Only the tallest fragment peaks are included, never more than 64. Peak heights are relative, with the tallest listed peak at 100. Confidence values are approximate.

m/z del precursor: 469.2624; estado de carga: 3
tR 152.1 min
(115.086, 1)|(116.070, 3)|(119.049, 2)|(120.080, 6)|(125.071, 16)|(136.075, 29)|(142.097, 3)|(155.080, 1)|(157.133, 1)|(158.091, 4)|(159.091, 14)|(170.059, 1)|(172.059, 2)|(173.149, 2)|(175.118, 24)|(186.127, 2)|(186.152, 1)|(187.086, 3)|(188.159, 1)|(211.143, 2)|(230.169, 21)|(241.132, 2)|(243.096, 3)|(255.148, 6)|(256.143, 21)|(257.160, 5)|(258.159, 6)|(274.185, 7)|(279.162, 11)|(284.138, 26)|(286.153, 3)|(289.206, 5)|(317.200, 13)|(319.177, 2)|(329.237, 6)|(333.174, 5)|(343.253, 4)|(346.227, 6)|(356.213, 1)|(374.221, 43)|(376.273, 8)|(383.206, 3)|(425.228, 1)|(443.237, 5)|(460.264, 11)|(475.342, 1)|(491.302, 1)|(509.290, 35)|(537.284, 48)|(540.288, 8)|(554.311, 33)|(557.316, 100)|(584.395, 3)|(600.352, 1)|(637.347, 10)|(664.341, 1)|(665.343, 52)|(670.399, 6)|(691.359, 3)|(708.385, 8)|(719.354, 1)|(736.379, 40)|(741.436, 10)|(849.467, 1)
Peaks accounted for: {"y1": 175.118, "y2": 274.185, "y3": 460.264, "y4": 557.316, "y4++": 279.162, "y5": 670.399, "y6": 741.436, "b1": 317.200, "b2": 374.221, "b3": 537.284, "b4": 665.343, "b5": 736.379, "b6": 849.467, "y1-NH3": 158.091, "y2-NH3": 257.160, "y3-NH3": 443.237, "y4-NH3": 540.288, "b2-H2O": 356.213, "b5-NH3": 719.354, "a1": 289.206, "a2": 346.227, "a3": 509.290, "a4": 637.347, "a5": 708.385, "internal LP": 211.143, "internal PW-CO": 256.143, "internal WV-CO": 258.159, "internal PW": 284.138, "internal WV": 286.153, "internal PWV": 383.206, "imm. Y": 136.075, "imm. W": 159.091, "cleaved tag": 230.169}
Suggested sequence: (+229.16)-SGYQALPWVR
Probability: 99%
Could also be: n/a
Modifications: a TMT 6/10/11-plex tag on the N-terminus
Formula: C63[13C]4H101N16[15N]O16
Calculated monoisotopic mass: 1404.7717 Da
Error: -4.5 ppm
Intensity explained: 82%
Backbone bonds with an ion: 9 of 9
Order taken from the database: none

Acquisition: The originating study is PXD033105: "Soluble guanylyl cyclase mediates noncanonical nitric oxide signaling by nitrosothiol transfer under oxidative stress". Organisms in this study: Mus musculus and Rattus norvegicus. Enzymatic digestion was performed using trypsin. Spectra from Q Exactive HF.